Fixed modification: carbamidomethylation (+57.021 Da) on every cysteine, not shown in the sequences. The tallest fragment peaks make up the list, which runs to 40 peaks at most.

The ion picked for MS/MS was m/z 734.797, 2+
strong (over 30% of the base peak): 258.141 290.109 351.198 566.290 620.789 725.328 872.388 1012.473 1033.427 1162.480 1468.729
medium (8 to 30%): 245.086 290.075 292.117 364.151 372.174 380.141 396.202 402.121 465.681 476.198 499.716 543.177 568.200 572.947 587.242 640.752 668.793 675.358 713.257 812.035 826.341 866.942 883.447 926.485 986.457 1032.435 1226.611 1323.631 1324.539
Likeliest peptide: GSYECFCVDGFK, probability 0.90
Chemical formula: C64H89N15O21S2; Intensity explained: 26%; Backbone bonds with an ion: 5 of 11; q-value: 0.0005; Taxon: Mus musculus
Assigned peaks:
  290.109 b3-H2O
  351.198 y3
  725.328 y6
  872.388 y7
  1032.435 y8
  1324.539 y10

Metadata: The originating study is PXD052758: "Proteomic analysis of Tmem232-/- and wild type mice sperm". The origin of the sample is Mus musculus. The sample was digested using trypsin. Measurements were performed with timsTOF Pro as the instrument. Processing: isotope clusters collapsed and converted to charge 1; other peaks left as measured.